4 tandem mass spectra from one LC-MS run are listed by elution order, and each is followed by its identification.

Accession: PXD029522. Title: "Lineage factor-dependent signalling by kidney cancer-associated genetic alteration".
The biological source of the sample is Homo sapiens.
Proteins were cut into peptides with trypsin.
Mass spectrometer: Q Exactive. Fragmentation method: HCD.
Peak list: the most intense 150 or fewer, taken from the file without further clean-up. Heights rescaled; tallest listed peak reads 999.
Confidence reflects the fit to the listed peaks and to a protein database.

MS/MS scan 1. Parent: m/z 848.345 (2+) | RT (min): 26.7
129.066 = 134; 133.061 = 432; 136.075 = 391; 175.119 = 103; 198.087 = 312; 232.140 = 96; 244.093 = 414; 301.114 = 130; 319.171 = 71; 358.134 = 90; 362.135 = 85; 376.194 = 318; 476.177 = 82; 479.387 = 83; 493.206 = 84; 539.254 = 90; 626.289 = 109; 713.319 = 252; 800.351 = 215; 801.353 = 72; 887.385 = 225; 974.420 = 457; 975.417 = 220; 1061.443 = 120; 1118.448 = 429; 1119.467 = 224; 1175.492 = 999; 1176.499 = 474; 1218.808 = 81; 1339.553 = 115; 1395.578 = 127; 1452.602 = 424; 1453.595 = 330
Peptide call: N(+0.98)QGGYGGSSSSSSYGSGR - high, 95%; or NQ(+0.98)GGYGGSSSSSSYGSGR - very low, 5%
Positional isomers that this scan does not fully resolve.
Peak assignments under the best match: 1175.492 y13+; 1176.499 y13+ iso1; 974.420 y10+; 1452.602 y16+; 244.093 b2+; 136.075 Y immonium; 1453.595 y16+ iso1; 376.194 y4+; 713.319 y7+; 887.385 y9+; 975.417 y10+ iso1; 800.351 y8+; 301.114 b3+; 1395.578 y15+; 1061.443 y11+; 626.289 y6+; 175.119 y1+; 232.140 y2+; 539.254 y5+; 358.134 b4+; 801.353 y8+ iso1; 319.171 y3+

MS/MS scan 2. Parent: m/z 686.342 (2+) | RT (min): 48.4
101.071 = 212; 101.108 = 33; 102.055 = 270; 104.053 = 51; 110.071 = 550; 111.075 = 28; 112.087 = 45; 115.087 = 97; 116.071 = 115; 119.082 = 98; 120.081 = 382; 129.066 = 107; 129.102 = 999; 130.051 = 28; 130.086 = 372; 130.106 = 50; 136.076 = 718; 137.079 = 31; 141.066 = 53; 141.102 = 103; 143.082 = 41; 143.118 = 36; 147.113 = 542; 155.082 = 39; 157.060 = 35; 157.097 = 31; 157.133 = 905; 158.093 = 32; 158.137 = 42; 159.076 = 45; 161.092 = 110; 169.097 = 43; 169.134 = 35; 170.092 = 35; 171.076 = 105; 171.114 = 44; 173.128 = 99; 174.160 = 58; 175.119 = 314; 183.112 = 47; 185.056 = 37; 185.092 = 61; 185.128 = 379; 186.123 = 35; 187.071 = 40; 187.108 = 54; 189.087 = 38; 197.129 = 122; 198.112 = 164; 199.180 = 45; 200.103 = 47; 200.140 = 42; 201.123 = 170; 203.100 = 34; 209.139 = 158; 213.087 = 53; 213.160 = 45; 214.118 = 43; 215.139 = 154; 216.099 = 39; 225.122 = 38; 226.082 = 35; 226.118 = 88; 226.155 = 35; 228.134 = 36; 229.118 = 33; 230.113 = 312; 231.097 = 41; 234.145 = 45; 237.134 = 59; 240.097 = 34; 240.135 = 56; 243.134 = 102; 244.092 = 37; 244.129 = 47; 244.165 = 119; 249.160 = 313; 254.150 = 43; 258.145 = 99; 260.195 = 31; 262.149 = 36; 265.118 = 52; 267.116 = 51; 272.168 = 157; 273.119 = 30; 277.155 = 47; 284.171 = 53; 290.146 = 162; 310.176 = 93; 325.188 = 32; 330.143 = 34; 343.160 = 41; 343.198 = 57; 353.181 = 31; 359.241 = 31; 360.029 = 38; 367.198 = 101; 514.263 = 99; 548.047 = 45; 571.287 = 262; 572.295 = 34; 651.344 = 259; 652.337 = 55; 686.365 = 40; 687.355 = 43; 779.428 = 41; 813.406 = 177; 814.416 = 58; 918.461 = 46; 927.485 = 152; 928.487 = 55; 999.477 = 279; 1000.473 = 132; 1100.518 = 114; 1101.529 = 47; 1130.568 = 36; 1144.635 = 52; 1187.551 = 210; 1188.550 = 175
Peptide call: ALSTGEK(+114.03)GFGYK - high, 90%
Peak assignments: 129.102 y1-H2O+; 157.133 a2+; 136.076 Y immonium; 147.113 y1+; 120.081 F immonium; 185.128 b2+; 130.086 y1-NH3+; 999.477 y8+; 102.055 E immonium; 571.287 y5+; 1187.551 y10+; 813.406 y6+; 1188.550 y10+ iso1; 1000.473 y8+ iso1; 244.165 a3+; 1100.518 y9+; 367.198 y3+; 514.263 y4+; 310.176 y2+; 814.416 y6+ iso1; 130.106 y1-H2O+ iso1; 1101.529 y9+ iso1; 254.150 b3-H2O+; 158.137 a2+ iso1; 572.295 y5+ iso1; 101.108 K immonium; 137.079 Y immonium iso1

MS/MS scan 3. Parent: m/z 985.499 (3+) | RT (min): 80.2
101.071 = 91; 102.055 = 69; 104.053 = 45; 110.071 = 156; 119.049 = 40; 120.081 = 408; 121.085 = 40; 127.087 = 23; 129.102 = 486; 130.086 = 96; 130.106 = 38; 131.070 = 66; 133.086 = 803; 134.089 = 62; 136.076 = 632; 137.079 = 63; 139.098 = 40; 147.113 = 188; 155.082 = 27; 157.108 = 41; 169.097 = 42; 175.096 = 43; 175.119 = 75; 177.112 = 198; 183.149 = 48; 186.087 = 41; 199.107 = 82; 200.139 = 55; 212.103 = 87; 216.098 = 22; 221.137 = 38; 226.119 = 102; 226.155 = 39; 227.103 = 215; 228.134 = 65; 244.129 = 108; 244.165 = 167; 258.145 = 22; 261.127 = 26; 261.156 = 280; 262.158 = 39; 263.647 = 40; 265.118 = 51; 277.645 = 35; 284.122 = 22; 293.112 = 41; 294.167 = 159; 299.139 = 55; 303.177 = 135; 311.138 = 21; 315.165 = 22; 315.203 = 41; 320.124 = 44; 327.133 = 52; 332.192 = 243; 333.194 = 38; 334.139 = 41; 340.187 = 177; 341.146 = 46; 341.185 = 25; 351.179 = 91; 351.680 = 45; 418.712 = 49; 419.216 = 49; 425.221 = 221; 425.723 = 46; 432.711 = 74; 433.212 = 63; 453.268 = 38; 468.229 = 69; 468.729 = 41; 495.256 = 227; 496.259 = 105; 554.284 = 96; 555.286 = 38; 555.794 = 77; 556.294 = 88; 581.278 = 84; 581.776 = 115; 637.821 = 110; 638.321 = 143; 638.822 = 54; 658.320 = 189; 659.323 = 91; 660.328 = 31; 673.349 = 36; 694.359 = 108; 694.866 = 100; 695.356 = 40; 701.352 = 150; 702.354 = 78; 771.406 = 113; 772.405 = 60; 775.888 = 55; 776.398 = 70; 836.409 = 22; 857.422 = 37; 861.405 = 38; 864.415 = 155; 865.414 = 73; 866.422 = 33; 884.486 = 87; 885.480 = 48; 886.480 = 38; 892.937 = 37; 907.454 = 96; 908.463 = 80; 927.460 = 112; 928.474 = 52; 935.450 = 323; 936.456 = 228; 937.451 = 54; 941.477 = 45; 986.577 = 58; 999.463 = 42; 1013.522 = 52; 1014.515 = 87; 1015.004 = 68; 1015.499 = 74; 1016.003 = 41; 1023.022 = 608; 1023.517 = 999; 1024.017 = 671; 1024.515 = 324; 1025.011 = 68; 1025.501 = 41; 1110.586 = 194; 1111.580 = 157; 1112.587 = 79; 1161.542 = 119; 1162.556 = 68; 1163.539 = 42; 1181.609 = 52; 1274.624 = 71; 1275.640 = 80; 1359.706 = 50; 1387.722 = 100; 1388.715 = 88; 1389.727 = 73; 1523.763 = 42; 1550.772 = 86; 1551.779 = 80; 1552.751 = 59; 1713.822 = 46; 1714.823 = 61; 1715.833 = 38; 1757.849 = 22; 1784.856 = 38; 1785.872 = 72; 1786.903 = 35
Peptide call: YLYEIARRHPYFYAPELLYYANK isolated at M+1 - very high, 98%
Peak assignments: 1023.517 y16++ iso1; 1024.017 y16++ iso2; 136.076 Y immonium; 1023.022 y16++; 129.102 y1-H2O+; 120.081 F immonium; 1024.515 y16++ iso3; 261.156 y2+; 332.192 y3+; 495.256 y4+; 1110.586 y9+; 658.320 y5+; 147.113 y1+; 340.187 int. PEL; 1111.580 y9+ iso1; 110.071 H immonium; 771.406 y6+; 244.129 y2-NH3+; 496.259 y4+ iso1; 554.284 int. RHPY; 130.086 y1-NH3+; 659.323 y5+ iso1; 556.294 y9++ iso1; 884.486 y7+; 1112.587 y9+ iso2; 555.794 y9++; 102.055 E immonium; 137.079 Y immonium iso1; 772.405 y6+ iso1; 1013.522 y8+; 1181.609 y10+; 121.085 F immonium iso1; 262.158 y2+ iso1; 453.268 int. PELL; 130.106 y1-H2O+ iso1; 333.194 y3+ iso1; 555.286 int. RHPY iso1; 660.328 y5+ iso2; 315.165 y3-NH3+

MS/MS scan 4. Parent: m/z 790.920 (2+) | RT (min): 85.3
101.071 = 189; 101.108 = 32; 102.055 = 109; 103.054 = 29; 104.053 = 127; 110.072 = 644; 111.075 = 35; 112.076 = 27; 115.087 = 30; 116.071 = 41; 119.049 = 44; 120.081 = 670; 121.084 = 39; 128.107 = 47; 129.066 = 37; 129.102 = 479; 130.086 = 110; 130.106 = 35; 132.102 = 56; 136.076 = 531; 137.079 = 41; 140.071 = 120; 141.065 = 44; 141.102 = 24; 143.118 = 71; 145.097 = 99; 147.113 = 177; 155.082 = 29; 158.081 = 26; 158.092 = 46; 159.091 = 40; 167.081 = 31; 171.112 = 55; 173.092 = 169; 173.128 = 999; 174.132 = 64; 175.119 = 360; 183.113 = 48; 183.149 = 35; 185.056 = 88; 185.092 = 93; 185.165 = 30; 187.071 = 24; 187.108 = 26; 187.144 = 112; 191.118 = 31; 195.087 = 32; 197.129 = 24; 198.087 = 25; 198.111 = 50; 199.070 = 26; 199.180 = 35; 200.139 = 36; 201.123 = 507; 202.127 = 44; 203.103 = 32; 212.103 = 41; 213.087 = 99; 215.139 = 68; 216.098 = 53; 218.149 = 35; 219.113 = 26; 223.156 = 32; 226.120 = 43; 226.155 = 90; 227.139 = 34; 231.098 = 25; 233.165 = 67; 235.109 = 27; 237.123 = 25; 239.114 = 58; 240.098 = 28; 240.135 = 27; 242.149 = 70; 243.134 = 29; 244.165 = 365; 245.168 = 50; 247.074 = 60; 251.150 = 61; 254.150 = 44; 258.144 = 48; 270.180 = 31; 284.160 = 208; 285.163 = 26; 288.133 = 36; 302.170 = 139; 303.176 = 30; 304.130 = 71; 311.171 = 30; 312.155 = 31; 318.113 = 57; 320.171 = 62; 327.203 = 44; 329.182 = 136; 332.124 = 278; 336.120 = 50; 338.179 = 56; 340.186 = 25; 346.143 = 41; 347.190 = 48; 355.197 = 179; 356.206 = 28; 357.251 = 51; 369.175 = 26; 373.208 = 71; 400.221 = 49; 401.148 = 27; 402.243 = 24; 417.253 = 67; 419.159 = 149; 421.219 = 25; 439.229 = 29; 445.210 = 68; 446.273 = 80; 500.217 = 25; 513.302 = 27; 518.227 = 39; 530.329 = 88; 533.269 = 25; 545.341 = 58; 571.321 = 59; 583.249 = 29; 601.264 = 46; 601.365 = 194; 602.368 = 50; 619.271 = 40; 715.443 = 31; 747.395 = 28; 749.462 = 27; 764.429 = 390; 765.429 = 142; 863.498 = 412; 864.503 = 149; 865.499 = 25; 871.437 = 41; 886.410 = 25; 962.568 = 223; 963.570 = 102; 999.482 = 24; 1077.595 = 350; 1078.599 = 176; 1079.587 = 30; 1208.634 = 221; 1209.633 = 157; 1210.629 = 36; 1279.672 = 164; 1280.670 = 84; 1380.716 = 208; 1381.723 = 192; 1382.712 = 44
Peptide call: TVTAMDVVYALK(+114.03)R - high, 90%
Peak assignments: 173.128 a2+; 136.076 Y immonium; 201.123 b2+; 863.498 y6+; 764.429 y5+; 175.119 y1+; 1077.595 y8+; 962.568 y7+; 1208.634 y9+; 284.160 b3-H2O+; 1380.716 y11+; 601.365 y4+; 1381.723 y11+ iso1; 355.197 b4-H2O+; 1078.599 y8+ iso1; 173.092 int. TA; 1279.672 y10+; 1209.633 y9+ iso1; 419.159 int. TAMD; 864.503 y6+ iso1; 765.429 y5+ iso1; 302.170 b3+; 104.053 M immonium; 963.570 y7+ iso1; 145.097 int. TA-CO; 530.329 y3+; 1280.670 y10+ iso1; 304.130 int. TAM; 373.208 b4+; 445.210 int. MDVV; 174.132 a2+ iso1; 247.074 int. MD; 318.113 int. AMD; 602.368 y4+ iso1; 400.221 y2-NH3+; 183.113 b2-H2O+; 158.092 y1-NH3+; 601.264 b6-H2O+; 202.127 b2+ iso1; 137.079 Y immonium iso1; 346.143 int. MDV; 619.271 b6+; 1210.629 y9+ iso2; 303.176 b3+ iso1; 155.082 int. TA-H2O; 235.109 int. YA; 513.302 y3-NH3+; 285.163 b3-H2O+ iso1; 865.499 y6+ iso2